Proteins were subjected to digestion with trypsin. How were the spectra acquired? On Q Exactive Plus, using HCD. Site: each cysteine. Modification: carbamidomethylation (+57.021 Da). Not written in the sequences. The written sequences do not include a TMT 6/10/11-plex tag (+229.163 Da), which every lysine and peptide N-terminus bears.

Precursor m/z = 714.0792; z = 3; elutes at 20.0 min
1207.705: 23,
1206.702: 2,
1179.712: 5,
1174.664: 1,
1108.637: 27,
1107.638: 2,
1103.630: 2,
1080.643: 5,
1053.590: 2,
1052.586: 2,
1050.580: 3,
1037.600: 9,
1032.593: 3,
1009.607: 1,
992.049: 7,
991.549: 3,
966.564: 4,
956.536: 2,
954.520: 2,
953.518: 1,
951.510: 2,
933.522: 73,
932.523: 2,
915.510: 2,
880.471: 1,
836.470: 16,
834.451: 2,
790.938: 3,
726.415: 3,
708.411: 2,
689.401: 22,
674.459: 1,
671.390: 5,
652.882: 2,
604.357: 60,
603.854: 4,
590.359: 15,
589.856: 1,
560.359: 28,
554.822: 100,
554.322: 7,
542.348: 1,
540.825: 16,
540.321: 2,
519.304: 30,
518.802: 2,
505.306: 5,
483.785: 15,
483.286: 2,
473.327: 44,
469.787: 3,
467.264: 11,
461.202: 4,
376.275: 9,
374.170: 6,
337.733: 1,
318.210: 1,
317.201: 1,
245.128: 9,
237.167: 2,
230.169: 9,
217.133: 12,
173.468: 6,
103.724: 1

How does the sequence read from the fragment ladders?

A neutral mass of 2139.216 Da follows from the precursor at m/z 714.0792 with charge 3+.

y series, read from the C-terminus, beginning at water plus a proton (19.018):
y1 376.275: +357.257 = K(+229.16)
y2 473.327: +97.052 = P
y3 560.359: +87.032 = S
y4 689.401: +129.042 = E
y5 836.470: +147.069 = F
y6 933.522: +97.052 = P
y7 1032.593: +99.071 = V
y8 1103.630: +71.037 = A
y9 1174.664: +71.034 = A
Final y -> MH+: 965.56 = an open gap

The b ions, taken from the N-terminus, build up from a proton (1.007):
b1 317.201: +316.194 = S with the terminal +229.16
b2 674.459: +357.258 = K(+229.16)
b4 966.564: +292.105 = possibly E + Y (order not shown)
b5 1037.600: +71.036 = A
b6 1108.637: +71.037 = A
b7 1207.705: +99.068 = V

What the steps support is SK[292.105]AAVPFESPK; they leave the rest open.

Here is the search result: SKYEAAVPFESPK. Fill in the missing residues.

- YE: calculated 292.106, observed 292.105
The whole peptide comes to 2139.218 Da, against 2139.216 measured.

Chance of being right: 99%
Fragment annotation: 217.133 is internal-PF-CO, 230.169 is cleaved tag, 237.167 is y2^2+, 245.128 is internal-PF, 317.201 is b1, 337.733 is b2^2+, 374.170 is internal-PFE, 376.275 is y1, 461.202 is internal-PFES, 467.264 is y6^2+, 473.327 is y2, 483.785 is b4^2+, 519.304 is b5^2+, 542.348 is y3-H2O, 554.822 is b6^2+, 560.359 is y3, 604.357 is b7^2+, 652.882 is b8^2+, 671.390 is y4-H2O, 674.459 is b2, 689.401 is y4, 726.415 is b9^2+, 790.938 is b10^2+, 834.451 is b11^2+, 836.470 is y5, 915.510 is y6-H2O, 933.522 is y6, 966.564 is b4, 1009.607 is a5, 1032.593 is y7, 1037.600 is b5, 1080.643 is a6, 1103.630 is y8, 1108.637 is b6, 1174.664 is y9, 1179.712 is a7, 1207.705 is b7